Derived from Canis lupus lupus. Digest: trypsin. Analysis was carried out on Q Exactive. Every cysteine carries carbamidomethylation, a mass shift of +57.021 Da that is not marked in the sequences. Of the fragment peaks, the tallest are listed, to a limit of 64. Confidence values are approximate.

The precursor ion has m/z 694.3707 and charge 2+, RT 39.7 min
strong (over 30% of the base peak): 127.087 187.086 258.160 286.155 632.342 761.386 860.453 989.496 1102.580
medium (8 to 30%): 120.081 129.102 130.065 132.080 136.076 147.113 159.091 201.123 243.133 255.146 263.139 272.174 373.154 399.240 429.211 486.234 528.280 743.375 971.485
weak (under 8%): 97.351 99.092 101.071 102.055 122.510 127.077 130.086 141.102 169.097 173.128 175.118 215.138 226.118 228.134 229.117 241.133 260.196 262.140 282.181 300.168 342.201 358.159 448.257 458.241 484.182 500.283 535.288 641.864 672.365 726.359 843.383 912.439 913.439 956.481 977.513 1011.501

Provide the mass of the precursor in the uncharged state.
1386.727 Da, which is the difference m/z − 1.00728 multiplied by 2.

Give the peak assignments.
147.113  y1 +K
260.196  y2 +L
448.257  y4 +GM
535.288  y5 +S
632.342  y6 +P
761.386  y7 +E
860.453  y8 +V
989.496  y9 +E
1102.580  y10 +L
286.155  b2 +VW
399.240  b3 +L
528.280  b4 +E
129.102  y1-H2O
130.086  y1-NH3
743.375  y7-H2O
971.485  y9-H2O
258.160  a2
500.283  a4
201.123  internal EV-CO
215.138  internal LE-CO
229.117  internal EV
243.133  internal LE
272.174  internal WL-CO
300.168  internal WL
342.201  internal LEV
358.159  internal EVE
373.154  internal PSGM
429.211  internal WLE
486.234  internal PSGML
102.055  E immonium
159.091  W immonium

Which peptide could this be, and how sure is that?
VWLEVEPSGMLK
Confidence: very strong, 99%
Could also be: n/a

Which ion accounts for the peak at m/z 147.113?
The ion y1 gives the peak at m/z 147.113; it corresponds to the last residue (K), charge 1+.